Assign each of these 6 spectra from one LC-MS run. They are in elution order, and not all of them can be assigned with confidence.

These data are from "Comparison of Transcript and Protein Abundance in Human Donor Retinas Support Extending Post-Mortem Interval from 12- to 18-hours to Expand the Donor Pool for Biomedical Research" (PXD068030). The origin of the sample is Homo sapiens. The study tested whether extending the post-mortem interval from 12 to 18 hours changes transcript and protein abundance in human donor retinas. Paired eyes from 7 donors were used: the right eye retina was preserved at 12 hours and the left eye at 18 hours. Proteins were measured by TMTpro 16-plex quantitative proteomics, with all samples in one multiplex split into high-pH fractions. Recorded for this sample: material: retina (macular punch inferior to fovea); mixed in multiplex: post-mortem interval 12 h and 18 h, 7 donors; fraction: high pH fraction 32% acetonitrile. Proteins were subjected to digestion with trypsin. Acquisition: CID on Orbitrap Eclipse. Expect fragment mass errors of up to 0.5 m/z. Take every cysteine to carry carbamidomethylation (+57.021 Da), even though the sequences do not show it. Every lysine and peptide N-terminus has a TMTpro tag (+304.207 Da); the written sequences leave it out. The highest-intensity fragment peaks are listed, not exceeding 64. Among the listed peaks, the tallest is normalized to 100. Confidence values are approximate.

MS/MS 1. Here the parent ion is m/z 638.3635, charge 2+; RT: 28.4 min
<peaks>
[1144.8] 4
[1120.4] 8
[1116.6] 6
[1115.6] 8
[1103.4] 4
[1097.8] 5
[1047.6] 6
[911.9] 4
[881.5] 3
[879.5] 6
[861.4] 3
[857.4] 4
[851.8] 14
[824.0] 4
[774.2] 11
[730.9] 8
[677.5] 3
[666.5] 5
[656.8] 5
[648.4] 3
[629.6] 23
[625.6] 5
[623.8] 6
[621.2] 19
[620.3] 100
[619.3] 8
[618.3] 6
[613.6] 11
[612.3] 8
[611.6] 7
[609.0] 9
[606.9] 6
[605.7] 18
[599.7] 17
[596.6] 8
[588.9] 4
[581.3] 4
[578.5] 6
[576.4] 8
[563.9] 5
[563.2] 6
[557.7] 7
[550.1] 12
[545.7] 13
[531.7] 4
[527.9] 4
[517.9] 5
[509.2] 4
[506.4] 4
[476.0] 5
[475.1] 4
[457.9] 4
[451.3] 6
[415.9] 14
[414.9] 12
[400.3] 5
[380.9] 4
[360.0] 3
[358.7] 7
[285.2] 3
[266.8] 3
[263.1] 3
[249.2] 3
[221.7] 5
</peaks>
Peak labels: no assignments
Potential peptides: unknown
Measured neutral mass: 1274.712 Da

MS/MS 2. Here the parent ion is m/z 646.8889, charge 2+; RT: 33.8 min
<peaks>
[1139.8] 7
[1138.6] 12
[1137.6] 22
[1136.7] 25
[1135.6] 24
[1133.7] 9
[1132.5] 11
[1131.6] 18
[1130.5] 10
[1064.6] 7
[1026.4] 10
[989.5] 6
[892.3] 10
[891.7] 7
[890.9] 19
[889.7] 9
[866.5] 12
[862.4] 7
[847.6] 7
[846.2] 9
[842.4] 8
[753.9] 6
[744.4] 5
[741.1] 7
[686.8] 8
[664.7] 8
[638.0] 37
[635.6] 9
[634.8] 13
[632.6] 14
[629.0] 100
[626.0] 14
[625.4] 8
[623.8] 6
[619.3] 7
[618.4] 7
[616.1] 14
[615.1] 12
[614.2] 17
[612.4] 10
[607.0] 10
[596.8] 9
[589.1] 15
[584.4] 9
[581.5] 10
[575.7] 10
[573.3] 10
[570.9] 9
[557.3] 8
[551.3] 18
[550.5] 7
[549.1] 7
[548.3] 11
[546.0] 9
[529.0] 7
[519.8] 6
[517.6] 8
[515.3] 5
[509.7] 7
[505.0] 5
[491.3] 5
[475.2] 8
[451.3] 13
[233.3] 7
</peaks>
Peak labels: no assignments
Potential peptides: no peptide assigned
Measured neutral mass: 1291.763 Da

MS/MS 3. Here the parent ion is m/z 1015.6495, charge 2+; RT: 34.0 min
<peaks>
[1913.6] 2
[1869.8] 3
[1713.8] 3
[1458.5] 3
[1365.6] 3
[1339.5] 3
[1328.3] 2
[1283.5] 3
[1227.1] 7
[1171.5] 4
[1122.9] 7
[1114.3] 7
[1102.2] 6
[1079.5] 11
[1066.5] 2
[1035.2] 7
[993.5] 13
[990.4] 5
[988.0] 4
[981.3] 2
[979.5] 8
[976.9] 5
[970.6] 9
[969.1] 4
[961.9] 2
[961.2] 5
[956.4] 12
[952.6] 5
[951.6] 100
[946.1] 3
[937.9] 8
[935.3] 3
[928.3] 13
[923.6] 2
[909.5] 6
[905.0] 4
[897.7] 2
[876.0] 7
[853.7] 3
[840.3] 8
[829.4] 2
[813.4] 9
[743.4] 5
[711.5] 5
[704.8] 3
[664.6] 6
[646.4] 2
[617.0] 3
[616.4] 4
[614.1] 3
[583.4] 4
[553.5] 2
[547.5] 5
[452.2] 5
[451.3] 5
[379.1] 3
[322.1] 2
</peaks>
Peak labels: no assignments
Potential peptides: no confident match
Measured neutral mass: 2029.284 Da

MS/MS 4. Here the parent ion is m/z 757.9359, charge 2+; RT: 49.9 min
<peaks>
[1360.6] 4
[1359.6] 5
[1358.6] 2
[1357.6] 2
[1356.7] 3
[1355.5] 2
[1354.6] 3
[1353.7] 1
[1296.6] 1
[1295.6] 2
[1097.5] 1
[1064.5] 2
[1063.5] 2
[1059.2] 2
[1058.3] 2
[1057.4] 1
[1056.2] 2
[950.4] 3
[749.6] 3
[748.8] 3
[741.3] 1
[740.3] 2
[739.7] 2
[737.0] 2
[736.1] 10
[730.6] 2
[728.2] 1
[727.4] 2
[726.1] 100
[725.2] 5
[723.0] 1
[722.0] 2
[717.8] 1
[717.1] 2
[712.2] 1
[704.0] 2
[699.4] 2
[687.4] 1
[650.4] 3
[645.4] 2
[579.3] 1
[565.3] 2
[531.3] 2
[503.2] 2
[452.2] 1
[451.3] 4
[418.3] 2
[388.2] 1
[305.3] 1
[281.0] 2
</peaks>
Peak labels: y1 (451.3) | y3 (650.4) | y5 (950.4) | b6 (1064.5) | prec-H2O++ (748.8)
Potential peptides: {"M(+15.99)IWNAQK": 0.70}
Measured neutral mass: 1513.857 Da

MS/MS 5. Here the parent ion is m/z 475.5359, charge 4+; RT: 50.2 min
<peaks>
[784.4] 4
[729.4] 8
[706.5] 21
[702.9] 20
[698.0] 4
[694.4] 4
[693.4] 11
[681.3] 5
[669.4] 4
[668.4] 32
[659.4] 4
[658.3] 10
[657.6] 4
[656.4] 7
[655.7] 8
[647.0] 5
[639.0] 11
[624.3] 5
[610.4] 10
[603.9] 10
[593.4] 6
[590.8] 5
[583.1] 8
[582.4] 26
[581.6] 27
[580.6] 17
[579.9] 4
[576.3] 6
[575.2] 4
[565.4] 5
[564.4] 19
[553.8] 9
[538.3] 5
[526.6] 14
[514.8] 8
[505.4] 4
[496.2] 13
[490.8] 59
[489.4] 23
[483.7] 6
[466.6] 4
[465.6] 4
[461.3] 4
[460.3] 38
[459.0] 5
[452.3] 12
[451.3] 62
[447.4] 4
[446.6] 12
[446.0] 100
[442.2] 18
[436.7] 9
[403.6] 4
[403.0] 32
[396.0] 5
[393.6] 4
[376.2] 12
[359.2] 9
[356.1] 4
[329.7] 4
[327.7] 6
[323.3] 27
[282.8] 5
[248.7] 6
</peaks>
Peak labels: no assignments
Potential peptides: unknown
Measured neutral mass: 1898.114 Da

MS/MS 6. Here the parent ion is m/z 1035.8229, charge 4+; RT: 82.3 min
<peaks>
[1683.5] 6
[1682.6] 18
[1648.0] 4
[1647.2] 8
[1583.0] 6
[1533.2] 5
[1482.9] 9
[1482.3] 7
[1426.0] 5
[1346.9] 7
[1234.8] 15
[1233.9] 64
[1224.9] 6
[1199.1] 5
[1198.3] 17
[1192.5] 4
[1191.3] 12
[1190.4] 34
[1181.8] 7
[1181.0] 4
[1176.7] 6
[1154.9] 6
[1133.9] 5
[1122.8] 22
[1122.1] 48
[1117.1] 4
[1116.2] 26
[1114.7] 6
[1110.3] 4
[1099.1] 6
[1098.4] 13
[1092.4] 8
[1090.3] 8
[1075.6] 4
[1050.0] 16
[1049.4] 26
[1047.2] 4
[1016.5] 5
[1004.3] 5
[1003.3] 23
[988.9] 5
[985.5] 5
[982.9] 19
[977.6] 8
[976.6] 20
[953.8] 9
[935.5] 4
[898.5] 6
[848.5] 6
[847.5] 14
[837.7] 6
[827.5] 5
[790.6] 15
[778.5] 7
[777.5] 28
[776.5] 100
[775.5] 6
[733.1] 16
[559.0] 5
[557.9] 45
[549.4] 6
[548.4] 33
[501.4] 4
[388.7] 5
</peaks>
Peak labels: no assignments
Potential peptides: unidentified
Measured neutral mass: 4139.262 Da